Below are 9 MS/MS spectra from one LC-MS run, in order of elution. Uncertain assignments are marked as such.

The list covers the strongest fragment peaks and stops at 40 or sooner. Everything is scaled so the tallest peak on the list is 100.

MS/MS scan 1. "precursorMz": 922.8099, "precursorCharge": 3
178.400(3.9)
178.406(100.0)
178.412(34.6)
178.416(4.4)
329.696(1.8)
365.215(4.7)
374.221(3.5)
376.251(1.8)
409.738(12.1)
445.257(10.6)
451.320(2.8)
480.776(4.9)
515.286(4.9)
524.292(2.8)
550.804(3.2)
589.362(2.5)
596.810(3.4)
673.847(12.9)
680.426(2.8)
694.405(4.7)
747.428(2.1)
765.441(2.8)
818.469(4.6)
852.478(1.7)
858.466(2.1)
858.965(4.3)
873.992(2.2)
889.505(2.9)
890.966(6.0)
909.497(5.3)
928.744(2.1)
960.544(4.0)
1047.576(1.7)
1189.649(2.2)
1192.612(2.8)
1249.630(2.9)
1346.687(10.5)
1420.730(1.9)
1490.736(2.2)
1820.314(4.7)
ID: (tmtpro)-AAAASAAAASAASGSPGPGEGSAGGEK(tmtpro) (confident)
Backbone bonds with an ion: 17 of 26
Assigned peaks: y1 +K(tmtpro) = 451.320 | y4 +GGE = 694.405 | y5 +A = 765.441 | y6 +S = 852.478 | y7 +G = 909.497 | y10 +PGE = 1192.612 | y10²⁺ = 596.810 | y11 +G = 1249.630 | y12 +P = 1346.687 | y12²⁺ = 673.847 | y14 +GS = 1490.736 | b1 +(tmtpro)-A = 376.251 | b4 +AAA = 589.362 | b6 +SA = 747.428 | b7 +A = 818.469 | b8 +A = 889.505 | b9 +A = 960.544 | b10 +S = 1047.576 | b12 +AA = 1189.649 | b15 +SGS = 1420.730 | y5-H2O²⁺ = 374.221

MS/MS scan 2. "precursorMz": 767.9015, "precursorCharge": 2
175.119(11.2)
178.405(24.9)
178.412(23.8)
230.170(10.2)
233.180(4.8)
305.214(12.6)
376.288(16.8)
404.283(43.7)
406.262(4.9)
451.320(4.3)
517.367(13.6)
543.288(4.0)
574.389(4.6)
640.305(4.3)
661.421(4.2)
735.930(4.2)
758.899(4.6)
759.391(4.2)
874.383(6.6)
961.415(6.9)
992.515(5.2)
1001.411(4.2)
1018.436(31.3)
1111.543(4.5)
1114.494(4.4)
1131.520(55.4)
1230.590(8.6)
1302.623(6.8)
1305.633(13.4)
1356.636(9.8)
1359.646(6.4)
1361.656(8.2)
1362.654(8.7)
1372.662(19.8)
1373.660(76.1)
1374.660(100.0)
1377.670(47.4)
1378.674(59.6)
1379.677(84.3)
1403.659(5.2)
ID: (tmtpro)-VIGSGC(cam)NLD(-h2o)SAR (possible) or (tmtpro)-VIGSGC(cam)NLDS(-h2o)AR (unlikely)
Assigned peaks, assuming the first: y1 +R = 175.119 | y5 = 543.288 | y8 +GC(cam)N = 874.383 | y9 +S = 961.415 | y10 +G = 1018.436 | y11 +I = 1131.520 | b1 +(tmtpro)-V = 404.283 | b2 +I = 517.367 | b3 +G = 574.389 | b4 +S = 661.421 | b7 +GC(cam)N = 992.515 | y6-NH3 = 640.305 | y10-NH3 = 1001.411 | y11-NH3 = 1114.494 | a1 = 376.288 | precursor-H2O²⁺ = 758.899 | precursor-NH3²⁺ = 759.391 | cleaved tag = 305.214

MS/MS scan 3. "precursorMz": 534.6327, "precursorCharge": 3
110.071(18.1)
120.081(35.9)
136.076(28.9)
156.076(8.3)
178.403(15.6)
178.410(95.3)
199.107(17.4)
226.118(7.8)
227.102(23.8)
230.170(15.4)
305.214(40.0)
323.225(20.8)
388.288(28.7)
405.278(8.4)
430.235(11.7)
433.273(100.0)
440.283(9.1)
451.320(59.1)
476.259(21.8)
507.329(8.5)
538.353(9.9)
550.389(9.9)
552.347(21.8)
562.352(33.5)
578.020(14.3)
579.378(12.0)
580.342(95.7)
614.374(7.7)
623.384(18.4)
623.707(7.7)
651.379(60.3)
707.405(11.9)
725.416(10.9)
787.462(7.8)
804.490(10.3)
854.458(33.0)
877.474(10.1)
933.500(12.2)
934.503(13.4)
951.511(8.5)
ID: (tmtpro)-QFAPEYE(-h2o)K(tmtpro) (probable)
Backbone bonds with an ion: 7 of 7
Assigned peaks: y1 +K(tmtpro) = 451.320 | y2 +E(-h2o) = 562.352 | y3 +Y = 725.416 | y4 +E = 854.458 | y5 +P = 951.511 | y5²⁺ = 476.259 | b1 +(tmtpro)-Q = 433.273 | b2 +F = 580.342 | b3 +A = 651.379 | b5 +PE = 877.474 | y3-H2O = 707.405 | y5-H2O = 933.500 | a1 = 405.278 | a2 = 552.347 | a3 = 623.384 | PE-CO internal = 199.107 | PE internal = 227.102 | imm(F) = 120.081 | imm(Y) = 136.076 | cleaved tag = 305.214 | y5-H2O 13C = 934.503

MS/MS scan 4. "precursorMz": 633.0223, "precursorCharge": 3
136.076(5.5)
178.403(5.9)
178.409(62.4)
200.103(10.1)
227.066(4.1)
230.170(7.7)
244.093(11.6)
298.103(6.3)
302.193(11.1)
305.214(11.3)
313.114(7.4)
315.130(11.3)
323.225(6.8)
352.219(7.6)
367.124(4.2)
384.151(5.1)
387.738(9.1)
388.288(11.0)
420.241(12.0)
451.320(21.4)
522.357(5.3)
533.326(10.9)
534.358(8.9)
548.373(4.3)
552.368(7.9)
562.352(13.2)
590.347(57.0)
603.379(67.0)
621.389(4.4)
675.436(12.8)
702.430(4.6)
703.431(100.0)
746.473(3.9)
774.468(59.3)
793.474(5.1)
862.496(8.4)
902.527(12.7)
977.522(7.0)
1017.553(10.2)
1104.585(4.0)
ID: (tmtpro)-DLGLAQDSATS(-h2o)TK(tmtpro) (possible) or (tmtpro)-DLGLAQDSATST(-h2o)K(tmtpro) (unlikely) or (tmtpro)-DLGLAQDSAT(-h2o)STK(tmtpro) (unlikely)
Assigned peaks, assuming the first: y1 +K(tmtpro) = 451.320 | y2 +T = 552.368 | y3 +S(-h2o) = 621.389 | y5 +AT = 793.474 | b1 +(tmtpro)-D = 420.241 | b2 +L = 533.326 | b3 +G = 590.347 | b4 +L = 703.431 | b5 +A = 774.468 | b6 +Q = 902.527 | b7 +D = 1017.553 | b8 +S = 1104.585 | y2-H2O = 534.358 | y3-H2O = 603.379 | y3-H2O²⁺ = 302.193 | y6-H2O = 862.496 | y7-H2O = 977.522 | a3 = 562.352 | a4 = 675.436 | a5 = 746.473 | AQ internal = 200.103 | QD internal = 244.093 | AQD internal = 315.130 | cleaved tag = 305.214

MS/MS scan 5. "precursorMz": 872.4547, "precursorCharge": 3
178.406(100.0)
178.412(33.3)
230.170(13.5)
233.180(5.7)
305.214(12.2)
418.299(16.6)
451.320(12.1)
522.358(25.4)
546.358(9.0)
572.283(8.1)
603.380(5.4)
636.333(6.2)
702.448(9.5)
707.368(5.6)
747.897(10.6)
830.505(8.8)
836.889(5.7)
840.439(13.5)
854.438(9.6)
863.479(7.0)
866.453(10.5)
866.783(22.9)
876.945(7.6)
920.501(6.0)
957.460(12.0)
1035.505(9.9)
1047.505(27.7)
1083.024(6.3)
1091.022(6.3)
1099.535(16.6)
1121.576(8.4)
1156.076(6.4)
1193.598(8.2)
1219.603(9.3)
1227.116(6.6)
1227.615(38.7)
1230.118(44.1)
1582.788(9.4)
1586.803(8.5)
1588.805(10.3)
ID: (tmtpro)-LQGVGALGQAASDNSGPEDAK(tmtpro) and a sodium ion in place of a proton (+21.982 Da), position not fixed by the fragments (probable)
Assigned peaks: y1 +K(tmtpro) = 451.320 | y2 +A = 522.358 | y5 +PED = 863.479 | y6 +G = 920.501 | y8 +NS = 1121.576 | y14²⁺ = 836.889 | y17²⁺ +GAL = 957.460 | y19²⁺ +GV = 1035.505 | y20²⁺ +Q = 1099.535 | b1 +(tmtpro)-L = 418.299 | b2 +Q = 546.358 | b3 +G = 603.380 | b4 +V = 702.448 | b6 +GA = 830.505 | y20-NH3²⁺ = 1091.022 | precursor-H2O³⁺ = 866.453 | precursor-NH3³⁺ = 866.783 | cleaved tag = 305.214

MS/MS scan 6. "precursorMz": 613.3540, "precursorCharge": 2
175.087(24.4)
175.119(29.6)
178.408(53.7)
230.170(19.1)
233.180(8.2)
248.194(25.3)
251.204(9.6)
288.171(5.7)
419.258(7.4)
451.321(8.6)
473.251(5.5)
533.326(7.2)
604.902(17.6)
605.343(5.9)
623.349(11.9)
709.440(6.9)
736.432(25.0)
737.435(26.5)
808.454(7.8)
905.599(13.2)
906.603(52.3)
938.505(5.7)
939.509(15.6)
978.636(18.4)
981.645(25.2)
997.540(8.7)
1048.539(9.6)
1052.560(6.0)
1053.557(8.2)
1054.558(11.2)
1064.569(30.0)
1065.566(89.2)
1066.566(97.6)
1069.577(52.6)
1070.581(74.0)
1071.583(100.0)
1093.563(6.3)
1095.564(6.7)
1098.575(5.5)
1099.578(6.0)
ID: (tmtpro)-NFGIW(ox)LR (possible)
Assigned peaks: y1 +R = 175.119 | b1 +(tmtpro)-N = 419.258 | b3 +FG = 623.349 | b4 +I = 736.432 | b5 +W(ox) = 938.505 | y3-NH3 = 473.251 | b3-H2O = 605.343

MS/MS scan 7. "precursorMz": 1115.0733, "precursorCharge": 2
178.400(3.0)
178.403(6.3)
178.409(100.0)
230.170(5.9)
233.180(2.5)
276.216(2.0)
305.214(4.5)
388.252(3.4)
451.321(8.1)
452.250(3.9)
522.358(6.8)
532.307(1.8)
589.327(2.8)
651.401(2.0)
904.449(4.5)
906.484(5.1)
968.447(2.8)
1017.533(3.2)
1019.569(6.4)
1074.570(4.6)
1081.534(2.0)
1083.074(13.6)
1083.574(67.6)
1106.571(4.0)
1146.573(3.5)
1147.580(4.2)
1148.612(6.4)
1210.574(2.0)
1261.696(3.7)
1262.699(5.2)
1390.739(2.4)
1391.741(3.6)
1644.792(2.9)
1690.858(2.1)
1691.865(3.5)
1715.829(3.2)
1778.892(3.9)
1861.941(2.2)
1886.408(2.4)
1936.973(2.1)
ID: (tmtpro)-M(ox)SGGWELELN(-nh3)GTEAK(tmtpro) (likely)
Assigned peaks: y1 +K(tmtpro) = 451.321 | y2 +A = 522.358 | y3 +E = 651.401 | y6 +N(-nh3)GT = 906.484 | y7 +L = 1019.569 | y8 +E = 1148.612 | y9 +L = 1261.696 | y10 +E = 1390.739 | y13 +GGW = 1690.858 | b1 +(tmtpro)-M(ox) = 452.250 | b6 = 968.447 | b7 +L = 1081.534 | b8 +E = 1210.574 | b3-CH4SO = 532.307 | b4-CH4SO = 589.327 | b6-CH4SO = 904.449 | b7-CH4SO = 1017.533 | b8-CH4SO = 1146.573 | precursor-CH4SO²⁺ = 1083.074 | cleaved tag = 305.214 | b8-CH4SO 13C = 1147.580 | y9 13C = 1262.699 | y10 13C = 1391.741 | y13 13C = 1691.865

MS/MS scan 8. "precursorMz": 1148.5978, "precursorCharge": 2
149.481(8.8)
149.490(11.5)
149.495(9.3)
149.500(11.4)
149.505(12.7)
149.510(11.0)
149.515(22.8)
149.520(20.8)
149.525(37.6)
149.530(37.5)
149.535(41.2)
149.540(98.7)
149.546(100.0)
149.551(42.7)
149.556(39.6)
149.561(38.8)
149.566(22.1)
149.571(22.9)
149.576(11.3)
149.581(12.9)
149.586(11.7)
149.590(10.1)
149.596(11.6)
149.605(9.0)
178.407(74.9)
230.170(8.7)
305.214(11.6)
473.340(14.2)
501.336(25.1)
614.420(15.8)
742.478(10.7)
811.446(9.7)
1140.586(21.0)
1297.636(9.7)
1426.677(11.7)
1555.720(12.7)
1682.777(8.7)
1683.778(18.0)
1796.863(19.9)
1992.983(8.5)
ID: (tmtpro)-PVLQEENNQESFIAFAR (likely)
Assigned peaks: y7 = 811.446 | y14 = 1682.777 | b2 +(tmtpro)-PV = 501.336 | b3 +L = 614.420 | b4 +Q = 742.478 | a2 = 473.340 | cleaved tag = 305.214

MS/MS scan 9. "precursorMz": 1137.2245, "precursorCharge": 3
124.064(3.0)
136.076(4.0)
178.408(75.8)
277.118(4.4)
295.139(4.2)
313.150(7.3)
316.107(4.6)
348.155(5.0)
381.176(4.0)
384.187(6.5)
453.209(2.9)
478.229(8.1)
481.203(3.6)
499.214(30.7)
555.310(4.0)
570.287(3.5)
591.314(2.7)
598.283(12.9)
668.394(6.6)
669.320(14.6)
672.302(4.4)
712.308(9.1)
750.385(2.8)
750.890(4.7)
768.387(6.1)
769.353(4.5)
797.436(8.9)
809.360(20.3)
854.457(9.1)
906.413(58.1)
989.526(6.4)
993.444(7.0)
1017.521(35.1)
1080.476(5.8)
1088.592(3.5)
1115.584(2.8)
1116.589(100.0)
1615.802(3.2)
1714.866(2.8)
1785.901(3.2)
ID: (tmtpro)-SYIEGYVPSQADVAVFEAVSSPPPADLC(cam)H (probable)
Backbone bonds with an ion: 12 of 28
Assigned peaks: y2 +C(cam)H = 316.107 | y6 = 712.308 | y7 +P = 809.360 | y8 +P = 906.413 | y9 +S = 993.444 | y10 +S = 1080.476 | b2 +(tmtpro)-SY = 555.310 | b3 +I = 668.394 | b4 +E = 797.436 | b5 +G = 854.457 | b6 +Y = 1017.521 | b7 +V = 1116.589 | a6 = 989.526 | a7 = 1088.592 | FE internal = 277.118 | PSQ-H2O internal = 295.139 | PSQ internal = 313.150 | FEA internal = 348.155 | PPAD internal = 381.176 | PSQA internal = 384.187 | PPPAD internal = 478.229 | PSQAD internal = 499.214 | PPPADL internal = 591.314 | PSQADV internal = 598.283 | imm(Y) = 136.076

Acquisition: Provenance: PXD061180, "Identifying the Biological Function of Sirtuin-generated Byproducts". Species sampled: Homo sapiens. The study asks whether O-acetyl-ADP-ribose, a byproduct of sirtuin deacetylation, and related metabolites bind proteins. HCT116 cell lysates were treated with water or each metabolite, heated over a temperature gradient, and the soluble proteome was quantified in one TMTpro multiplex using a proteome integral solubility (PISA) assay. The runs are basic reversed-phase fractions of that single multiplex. Sample details: strain: HCT116; material: cell lysate; extract: soluble fraction after 48-58 °C heat gradient; multiplexed treatments: water control, O-acetyl-ADP-ribose, ADP-ribose, nicotinamide, NAD, AMP (1 mM each). The proteins had been digested by trypsin. The fragmentation method was HCD, and the measurements were made on Orbitrap Fusion Lumos.